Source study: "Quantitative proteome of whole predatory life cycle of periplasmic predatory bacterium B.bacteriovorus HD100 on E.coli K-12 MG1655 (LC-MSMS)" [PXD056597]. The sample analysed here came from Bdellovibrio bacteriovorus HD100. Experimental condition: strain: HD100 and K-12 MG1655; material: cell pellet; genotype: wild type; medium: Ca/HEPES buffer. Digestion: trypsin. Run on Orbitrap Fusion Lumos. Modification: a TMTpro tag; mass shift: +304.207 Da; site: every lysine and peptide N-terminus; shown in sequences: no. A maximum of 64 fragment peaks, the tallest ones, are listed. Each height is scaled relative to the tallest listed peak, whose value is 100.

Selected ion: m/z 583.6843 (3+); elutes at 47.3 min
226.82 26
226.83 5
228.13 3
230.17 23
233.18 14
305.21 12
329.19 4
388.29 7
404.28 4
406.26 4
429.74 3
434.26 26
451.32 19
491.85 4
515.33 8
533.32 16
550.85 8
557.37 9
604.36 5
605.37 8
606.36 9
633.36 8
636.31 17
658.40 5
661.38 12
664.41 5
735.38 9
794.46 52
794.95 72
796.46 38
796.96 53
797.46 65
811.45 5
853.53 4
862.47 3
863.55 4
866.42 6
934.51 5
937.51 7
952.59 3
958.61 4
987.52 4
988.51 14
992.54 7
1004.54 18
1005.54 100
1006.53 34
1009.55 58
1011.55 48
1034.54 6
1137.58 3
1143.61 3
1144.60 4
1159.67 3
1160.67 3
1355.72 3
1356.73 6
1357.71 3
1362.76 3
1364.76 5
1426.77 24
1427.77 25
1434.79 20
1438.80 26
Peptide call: ESDVMKK
Estimated confidence: 0.90
Modifications: only the fixed ones; Molecular formula: C58[13C]21H136N12[15N]6O22S; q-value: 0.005; Source protein: Mannose-1-phosphate guanyltransferase (Bd0153, Q6MRD5); Taxon: Bdellovibrio bacteriovorus; Order taken from the database: S2-D3
Peak labels:
ion	m/z
y(1)	451.32
y(4)(2+)	557.37
y(6)(2+)	658.40
b(1)	434.26
b(3)	636.31
b(4)	735.38
b(5)	866.42
y(5)-17(2+)	606.36
a(1)	406.26
intact tag	305.21